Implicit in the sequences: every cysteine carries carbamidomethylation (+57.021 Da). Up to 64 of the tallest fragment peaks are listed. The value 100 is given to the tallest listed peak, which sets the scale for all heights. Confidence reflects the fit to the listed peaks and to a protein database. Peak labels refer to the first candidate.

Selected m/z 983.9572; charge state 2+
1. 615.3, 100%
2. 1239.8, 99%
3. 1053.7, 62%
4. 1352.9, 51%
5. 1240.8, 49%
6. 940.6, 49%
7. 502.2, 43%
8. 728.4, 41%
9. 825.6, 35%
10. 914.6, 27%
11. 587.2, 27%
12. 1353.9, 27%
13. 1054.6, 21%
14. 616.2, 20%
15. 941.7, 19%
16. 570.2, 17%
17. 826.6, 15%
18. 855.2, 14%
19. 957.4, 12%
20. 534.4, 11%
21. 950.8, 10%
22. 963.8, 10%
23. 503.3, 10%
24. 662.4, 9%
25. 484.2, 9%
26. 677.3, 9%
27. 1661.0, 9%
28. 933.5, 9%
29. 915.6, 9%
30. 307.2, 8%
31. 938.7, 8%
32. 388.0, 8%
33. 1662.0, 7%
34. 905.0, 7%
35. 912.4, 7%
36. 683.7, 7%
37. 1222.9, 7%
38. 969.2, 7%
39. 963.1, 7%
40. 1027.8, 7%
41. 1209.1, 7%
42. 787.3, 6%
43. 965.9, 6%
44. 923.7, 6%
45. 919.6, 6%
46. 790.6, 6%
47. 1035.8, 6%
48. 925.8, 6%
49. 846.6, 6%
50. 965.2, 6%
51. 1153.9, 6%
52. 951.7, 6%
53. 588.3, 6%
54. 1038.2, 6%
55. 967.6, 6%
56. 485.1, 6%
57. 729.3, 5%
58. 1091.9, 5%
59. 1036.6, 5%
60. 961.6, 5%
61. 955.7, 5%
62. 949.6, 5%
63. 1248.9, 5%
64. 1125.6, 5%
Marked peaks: -
Best hit: not identified

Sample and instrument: Organism of origin: Mus musculus. Proteolytic enzyme: trypsin. The spectra come from LTQ Orbitrap Elite, and fragmentation was by CID. Fragment masses are of low resolution, good to about 0.5 m/z.